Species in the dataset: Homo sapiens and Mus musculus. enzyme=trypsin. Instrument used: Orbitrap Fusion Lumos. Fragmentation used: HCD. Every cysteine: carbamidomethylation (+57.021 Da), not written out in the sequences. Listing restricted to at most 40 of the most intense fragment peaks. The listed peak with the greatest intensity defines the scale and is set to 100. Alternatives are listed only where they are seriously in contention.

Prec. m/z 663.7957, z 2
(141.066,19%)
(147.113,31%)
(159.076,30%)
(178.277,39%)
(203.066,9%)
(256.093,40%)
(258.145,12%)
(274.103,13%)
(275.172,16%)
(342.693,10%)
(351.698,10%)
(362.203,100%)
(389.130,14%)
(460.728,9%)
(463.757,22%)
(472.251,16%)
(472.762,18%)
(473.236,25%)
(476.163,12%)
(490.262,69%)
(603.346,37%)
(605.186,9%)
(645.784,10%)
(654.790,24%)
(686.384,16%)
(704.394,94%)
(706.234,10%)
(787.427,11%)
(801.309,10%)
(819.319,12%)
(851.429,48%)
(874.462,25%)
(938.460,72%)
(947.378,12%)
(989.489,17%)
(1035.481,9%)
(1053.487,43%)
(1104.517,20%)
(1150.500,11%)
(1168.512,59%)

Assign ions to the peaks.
[(147.113, "y1 +K"), (275.172, "y2 +Q"), (362.203, "y3 +S"), (490.262, "y4 +Q"), (603.346, "y5 +L"), (704.394, "y6 +T"), (851.429, "y7 +M(+15.99)"), (938.460, "y8 +S"), (1053.487, "y9 +D"), (1168.512, "y10 +D"), (159.076, "b2 +GT"), (274.103, "b3 +D"), (389.130, "b4 +D"), (476.163, "b5 +S"), (258.145, "y2-NH3"), (472.251, "y4-H2O"), (473.236, "y4-NH3"), (686.384, "y6-H2O"), (787.427, "y7-CH4SO"), (874.462, "y8-CH4SO"), (460.728, "y8-H2O^2+"), (989.489, "y9-CH4SO"), (1035.481, "y9-H2O"), (1104.517, "y10-CH4SO"), (1150.500, "y10-H2O"), (141.066, "b2-H2O"), (256.093, "b3-H2O"), (605.186, "b6-H2O"), (706.234, "b7-H2O"), (819.319, "b8-H2O"), (947.378, "b9-H2O"), (654.790, "precursor-H2O^2+"), (203.066, "int. DS")]

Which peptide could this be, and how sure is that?
  GTDDSM(+15.99)TLQSQK - 0.99

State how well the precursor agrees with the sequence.
That is an error of 0.0 ppm, since the calculated m/z is 663.7957.

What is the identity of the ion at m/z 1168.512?
m/z 1168.512: y10, the last 10 residues (DDSMTLQSQK), charge 1+.